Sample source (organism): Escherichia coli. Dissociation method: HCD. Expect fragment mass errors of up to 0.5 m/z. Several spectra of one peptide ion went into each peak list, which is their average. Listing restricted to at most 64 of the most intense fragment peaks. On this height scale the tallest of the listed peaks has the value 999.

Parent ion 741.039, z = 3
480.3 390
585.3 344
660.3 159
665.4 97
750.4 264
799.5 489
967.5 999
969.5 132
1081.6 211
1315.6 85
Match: QSPFSFVLSFNPADVQPNAR, 90%
Modifications: none | Cleavages seen: 5 of 19
Peak annotations: {"585.3": "y5", "799.5": "y7", "967.5": "y9", "1081.6": "y10", "1315.6": "y12"}